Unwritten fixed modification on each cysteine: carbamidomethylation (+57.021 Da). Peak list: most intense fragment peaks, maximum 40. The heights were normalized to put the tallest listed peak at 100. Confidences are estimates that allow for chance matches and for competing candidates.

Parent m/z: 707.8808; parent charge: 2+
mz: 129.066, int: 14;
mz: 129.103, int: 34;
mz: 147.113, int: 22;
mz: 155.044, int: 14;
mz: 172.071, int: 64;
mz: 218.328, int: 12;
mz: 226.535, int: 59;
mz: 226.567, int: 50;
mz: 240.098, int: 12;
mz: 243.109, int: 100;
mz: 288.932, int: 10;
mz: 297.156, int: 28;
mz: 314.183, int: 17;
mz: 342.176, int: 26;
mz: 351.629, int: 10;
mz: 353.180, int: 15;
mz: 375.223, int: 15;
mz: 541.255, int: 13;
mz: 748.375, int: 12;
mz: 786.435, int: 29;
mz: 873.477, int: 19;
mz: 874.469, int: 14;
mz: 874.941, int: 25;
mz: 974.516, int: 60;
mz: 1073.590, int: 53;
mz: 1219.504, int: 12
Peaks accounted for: 147.113: y(1) +K, 375.223: y(3) +EV, 786.435: y(7), 974.516: y(9) +TS, 1073.590: y(10) +V, 172.071: b(2) +GN, 243.109: b(3) +A, 342.176: b(4) +V, 129.103: y(1)-H2O, 155.044: b(2)-NH3, 314.183: a(4)
Possible peptides:
#1 GNAVVTSPNTVEVK (prob. 0.99)
Modified residues: none
Chemical formula: C60H103N17O22
Error: +0.5 ppm
Intensity explained: 59%
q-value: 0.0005
Cleavage: one end was not made by the enzyme
Order not shown by the fragments: G1-N2, T6-S7, P8-V11, E12-V13

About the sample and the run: The sample derives from Fomitopsis pinicola. Protease: trypsin. Instrument used: Orbitrap Exploris 480.